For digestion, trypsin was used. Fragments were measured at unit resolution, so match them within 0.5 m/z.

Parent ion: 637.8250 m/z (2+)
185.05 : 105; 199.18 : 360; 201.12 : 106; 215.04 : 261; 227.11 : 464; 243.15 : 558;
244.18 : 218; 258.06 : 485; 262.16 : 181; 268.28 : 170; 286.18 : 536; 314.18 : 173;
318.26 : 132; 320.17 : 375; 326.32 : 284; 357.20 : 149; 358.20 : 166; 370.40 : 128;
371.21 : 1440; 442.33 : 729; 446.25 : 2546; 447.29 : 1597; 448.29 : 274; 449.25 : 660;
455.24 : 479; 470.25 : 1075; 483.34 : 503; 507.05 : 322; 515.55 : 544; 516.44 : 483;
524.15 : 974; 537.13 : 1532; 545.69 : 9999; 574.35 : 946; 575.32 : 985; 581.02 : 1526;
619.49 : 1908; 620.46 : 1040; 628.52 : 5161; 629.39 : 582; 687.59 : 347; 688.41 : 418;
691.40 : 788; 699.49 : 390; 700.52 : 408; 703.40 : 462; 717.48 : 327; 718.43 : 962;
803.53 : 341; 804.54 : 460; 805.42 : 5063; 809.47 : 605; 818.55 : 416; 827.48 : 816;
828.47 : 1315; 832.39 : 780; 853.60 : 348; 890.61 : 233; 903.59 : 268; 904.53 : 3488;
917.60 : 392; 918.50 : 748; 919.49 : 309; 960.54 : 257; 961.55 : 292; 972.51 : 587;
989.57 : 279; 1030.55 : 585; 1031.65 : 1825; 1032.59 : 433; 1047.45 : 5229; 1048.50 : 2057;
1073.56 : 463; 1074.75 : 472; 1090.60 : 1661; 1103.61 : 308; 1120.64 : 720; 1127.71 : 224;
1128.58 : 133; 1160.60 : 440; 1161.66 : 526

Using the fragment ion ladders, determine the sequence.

Converting the precursor at m/z 637.8250 (2+) to neutral mass gives 1273.635 Da.

y series, read from the C-terminus, beginning at water plus a proton (19.018):
y? 286.18: +267.16 = a stretch that the mass alone does not identify
y? 449.25: +163.07 = Y
y? 691.40: +242.15 = a gap (could be E + L/I, or K/Q + N, in either order)
y? 805.42: +114.02 = N
y? 904.53: +99.11 = V
y? 1090.60: +186.07 = W
y? 1161.66: +71.06 = A
From the final y ion to the whole peptide (MH+): 112.98 = L/I

b ladder, read from the N-terminal end, beginning with a proton (1.007):
b? 371.21: +370.20 = a stretch that the mass alone does not identify
b? 470.25: +99.04 = V
b? 989.57: +519.32 = a stretch that the mass alone does not identify
b? 1120.64: +131.07 = M
Beyond the last b ion, up to the whole peptide (MH+, less water): 135.99 = a stretch that the mass alone does not identify

Sequence with mass gaps: LAWVN{242.15}YM{135.99}. Each L may be isoleucine.

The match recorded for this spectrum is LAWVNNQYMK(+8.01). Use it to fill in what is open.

NQ accounts for the 242.15 gap (calc. 242.102).
K(+8.01) accounts for the 135.99 gap (calc. 136.109).
Peptide mass: 1273.637 Da (calculated).

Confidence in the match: very high
Interpreted peaks: 286.18 y2+ | 371.21 b3+ | 442.33 a4+ | 449.25 y3+ | 470.25 b4+ | 545.69 y8++ | 628.52 parent-H2O++ | 691.40 y5+ | 805.42 y6+ | 809.47 b7-NH3+ | 904.53 y7+ | 961.55 a8+ | 972.51 b8-NH3+ | 989.57 b8+ | 1073.56 y8-NH3+ | 1090.60 y8+ | 1103.61 b9-NH3+ | 1120.64 b9+ | 1161.66 y9+